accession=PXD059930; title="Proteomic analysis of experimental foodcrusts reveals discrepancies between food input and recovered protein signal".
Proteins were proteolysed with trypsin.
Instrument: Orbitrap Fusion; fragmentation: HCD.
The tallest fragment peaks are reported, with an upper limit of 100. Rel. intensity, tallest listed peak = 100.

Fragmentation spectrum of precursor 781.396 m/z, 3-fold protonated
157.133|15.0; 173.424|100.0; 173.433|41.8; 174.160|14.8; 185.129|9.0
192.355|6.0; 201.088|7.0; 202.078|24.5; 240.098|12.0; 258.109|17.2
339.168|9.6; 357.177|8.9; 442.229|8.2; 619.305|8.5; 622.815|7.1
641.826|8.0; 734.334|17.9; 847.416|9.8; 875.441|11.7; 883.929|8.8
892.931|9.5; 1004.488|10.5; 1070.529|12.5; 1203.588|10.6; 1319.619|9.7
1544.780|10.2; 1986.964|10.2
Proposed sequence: IAEQVQELLDNELLDNKKDD
Certainty: strong
Modifications: none
Calculated mass: 2341.1649 Da
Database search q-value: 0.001
From protein: C21orf51 (CU051, B9ENI0)
Protein positions: 56-75
Species: Salmo salar
Precursor neutral mass: 2341.166 Da
Order not fixed by the main ion series: I1-A2, E3-Q4, V5-E7, L8-D10, N11-L13, N16-D20
Annotated peaks: 734.334 is y6 | 157.133 is a2 | 1070.529 is y18-H2O++ | 1203.588 is y10 | 1544.780 is y13 | 847.416 is y7 | 339.168 is EQV-H2O internal | 892.931 is y15-NH3++ | 185.129 is b2 | 357.177 is EQV internal | 619.305 is y5 | 442.229 is b4